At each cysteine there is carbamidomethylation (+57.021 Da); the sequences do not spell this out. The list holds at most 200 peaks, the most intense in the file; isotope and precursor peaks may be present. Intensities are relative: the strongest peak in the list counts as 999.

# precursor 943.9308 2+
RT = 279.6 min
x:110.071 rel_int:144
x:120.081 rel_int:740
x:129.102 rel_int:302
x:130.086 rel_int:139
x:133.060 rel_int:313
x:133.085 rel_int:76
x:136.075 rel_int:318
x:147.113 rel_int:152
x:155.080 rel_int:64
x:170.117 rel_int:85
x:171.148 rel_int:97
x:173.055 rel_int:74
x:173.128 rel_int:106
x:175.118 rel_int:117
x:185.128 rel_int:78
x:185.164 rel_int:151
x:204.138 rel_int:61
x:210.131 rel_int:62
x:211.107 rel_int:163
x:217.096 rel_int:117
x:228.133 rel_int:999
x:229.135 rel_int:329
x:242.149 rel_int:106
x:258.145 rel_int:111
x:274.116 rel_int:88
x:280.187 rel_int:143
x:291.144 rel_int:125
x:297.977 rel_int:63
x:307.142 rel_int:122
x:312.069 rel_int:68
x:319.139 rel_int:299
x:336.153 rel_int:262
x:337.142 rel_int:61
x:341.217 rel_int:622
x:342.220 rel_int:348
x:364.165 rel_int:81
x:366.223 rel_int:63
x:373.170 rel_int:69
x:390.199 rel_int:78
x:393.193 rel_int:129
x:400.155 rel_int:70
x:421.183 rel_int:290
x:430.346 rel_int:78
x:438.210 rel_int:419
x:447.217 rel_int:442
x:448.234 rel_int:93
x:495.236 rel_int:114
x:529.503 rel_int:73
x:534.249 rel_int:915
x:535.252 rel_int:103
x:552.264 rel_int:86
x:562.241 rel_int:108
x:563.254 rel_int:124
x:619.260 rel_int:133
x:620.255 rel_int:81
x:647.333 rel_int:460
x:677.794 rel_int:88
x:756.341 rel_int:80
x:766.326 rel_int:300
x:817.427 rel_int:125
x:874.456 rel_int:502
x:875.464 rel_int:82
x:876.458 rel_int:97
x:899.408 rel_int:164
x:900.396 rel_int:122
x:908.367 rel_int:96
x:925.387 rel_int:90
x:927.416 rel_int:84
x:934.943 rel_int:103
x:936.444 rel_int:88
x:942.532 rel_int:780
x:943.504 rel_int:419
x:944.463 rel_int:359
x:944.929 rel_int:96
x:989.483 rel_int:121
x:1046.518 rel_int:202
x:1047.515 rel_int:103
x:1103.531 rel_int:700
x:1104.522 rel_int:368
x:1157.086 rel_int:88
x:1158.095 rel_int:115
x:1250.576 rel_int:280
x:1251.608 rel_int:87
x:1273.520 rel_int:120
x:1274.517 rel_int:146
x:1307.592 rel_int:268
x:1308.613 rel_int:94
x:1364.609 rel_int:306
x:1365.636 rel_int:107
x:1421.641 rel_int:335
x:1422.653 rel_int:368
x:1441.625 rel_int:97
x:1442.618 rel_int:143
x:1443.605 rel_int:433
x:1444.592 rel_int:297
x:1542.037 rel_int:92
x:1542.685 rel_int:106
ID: FGGGFGGGFGGDGGLLSGNEK
Estimated confidence: high
Next best: none in contention
Formula: C83H119N23O28 | Mass error: -6.6 ppm | Bond coverage: 14 of 20 | Protein's organism: Homo sapiens | Neutral mass: 1885.847 Da
Peaks accounted for:
imm. F	120.08
y1-H2O	129.10
y1-NH3	130.09
y1	147.11
int GGL	228.13
int GGL 13C	229.14
y2-H2O	258.15
a4	291.14
b4	319.14
int GGLL	341.22
y3-NH3	373.17
y3	390.20
y4	447.22
y10^2	495.24
y5	534.25
y5 13C	535.25
y12^2	552.26
b7-H2O	562.24
b8-H2O	619.26
y6	647.33
b9-H2O	766.33
y8	817.43
y9	874.46
y9 13C	875.46
parent-H2O^2	934.94
y10	989.48
y11	1046.52
y11 13C	1047.52
y12	1103.53
y13	1250.58
y14	1307.59
y16	1421.64
b17-H2O	1422.65

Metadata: The sample derives from Homo sapiens. Sample details: extract: multidrug inhibitor bead kinase enrichment; method: 2 m monolithic silica-C18 column, Q Exactive. Fragmentation: HCD.